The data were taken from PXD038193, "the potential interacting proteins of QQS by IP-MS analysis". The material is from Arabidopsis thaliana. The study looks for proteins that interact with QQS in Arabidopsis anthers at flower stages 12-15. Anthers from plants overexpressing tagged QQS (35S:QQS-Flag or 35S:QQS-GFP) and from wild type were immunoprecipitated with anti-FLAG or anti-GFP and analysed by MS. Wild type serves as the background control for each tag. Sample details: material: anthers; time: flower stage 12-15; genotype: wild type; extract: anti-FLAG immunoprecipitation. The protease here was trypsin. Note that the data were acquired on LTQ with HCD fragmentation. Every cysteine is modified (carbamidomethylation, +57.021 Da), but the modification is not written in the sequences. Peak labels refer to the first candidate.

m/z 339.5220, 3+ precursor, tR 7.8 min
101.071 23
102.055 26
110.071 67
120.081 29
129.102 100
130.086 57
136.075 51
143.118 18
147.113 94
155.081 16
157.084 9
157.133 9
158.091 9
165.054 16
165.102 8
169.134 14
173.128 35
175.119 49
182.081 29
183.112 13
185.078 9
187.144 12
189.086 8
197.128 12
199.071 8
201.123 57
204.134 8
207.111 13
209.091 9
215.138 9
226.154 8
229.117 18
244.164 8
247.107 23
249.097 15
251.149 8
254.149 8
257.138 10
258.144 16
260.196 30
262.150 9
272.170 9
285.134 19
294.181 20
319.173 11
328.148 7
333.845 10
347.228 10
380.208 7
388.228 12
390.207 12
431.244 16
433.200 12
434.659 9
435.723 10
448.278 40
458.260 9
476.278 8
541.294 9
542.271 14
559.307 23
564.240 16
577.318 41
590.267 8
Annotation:
101.071,imm Q
102.055,imm E
110.071,imm H
120.081,imm F
129.102,y_1-H2O
130.086,y_1-NH3
147.113,y_1
258.144,b_2
294.181,y_2
328.148,b_3-NH3
333.845,precursor-NH3(3+)
380.208,y_6(2+)
431.244,y_3
435.723,b_7(2+)
458.260,b_4
542.271,y_4-NH3
559.307,y_4
Assignment: KESLQHFK (65%) / KESIQHFK (35%)
The I/L forms fit the peaks equally well.